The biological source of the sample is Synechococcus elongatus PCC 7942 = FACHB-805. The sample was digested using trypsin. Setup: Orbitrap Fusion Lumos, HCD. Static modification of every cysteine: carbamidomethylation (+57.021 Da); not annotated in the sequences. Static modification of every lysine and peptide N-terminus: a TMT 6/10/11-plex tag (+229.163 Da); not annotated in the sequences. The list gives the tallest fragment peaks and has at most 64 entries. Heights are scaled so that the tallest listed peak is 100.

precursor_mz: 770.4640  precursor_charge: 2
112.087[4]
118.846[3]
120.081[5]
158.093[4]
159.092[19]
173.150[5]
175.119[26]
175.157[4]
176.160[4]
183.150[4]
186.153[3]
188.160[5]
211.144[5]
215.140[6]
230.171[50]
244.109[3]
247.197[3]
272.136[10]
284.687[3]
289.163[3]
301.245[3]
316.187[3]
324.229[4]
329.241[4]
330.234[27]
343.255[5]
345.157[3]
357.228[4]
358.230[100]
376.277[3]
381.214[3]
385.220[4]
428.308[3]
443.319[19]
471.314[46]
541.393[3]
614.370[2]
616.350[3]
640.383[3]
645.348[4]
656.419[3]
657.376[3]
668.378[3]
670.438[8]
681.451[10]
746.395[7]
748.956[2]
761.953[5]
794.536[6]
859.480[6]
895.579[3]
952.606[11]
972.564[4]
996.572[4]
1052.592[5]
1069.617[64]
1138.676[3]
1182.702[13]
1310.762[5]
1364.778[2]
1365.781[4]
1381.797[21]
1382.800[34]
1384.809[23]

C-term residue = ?
R (arginine).

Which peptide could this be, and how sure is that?
QIPLLTGWINR, 99%

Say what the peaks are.
b1 = 358.230 | y9 = 1069.617 | intact tag = 230.171 | b2 = 471.314 | a1 = 330.234 | y1 = 175.119 | a2 = 443.319 | immonium W = 159.092 | y10 = 1182.702 | b7 = 952.606 | b4 = 681.451 | y2-NH3 = 272.136 | y6 = 746.395 | b5 = 794.536 | y7 = 859.480 | int LT = 215.140 | precursor-NH3++ = 761.953 | int IP = 211.144 | y9-NH3 = 1052.592 | y5 = 645.348 | y1-NH3 = 158.093 | y8 = 972.564 | int IPL = 324.229 | int IP-CO = 183.150 | y3-NH3 = 385.220 | immonium R-NH3 = 112.087 | y2 = 289.163 | b8 = 1138.676 | int PLLTGW = 668.378 | int TGW = 345.157 | b6 = 895.579 | int GW = 244.109

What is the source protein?
Probable glycosyltransferase (SEE0026, Q8KPR8), residues 198 to 208; the same sequence is also encoded elsewhere (other genes: 1).

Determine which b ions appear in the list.
b1, b2, b4, b5, b6, b7 and b8.

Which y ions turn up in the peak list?
y1, y2, y5, y6, y7, y8, y9 and y10.

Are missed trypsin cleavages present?
None.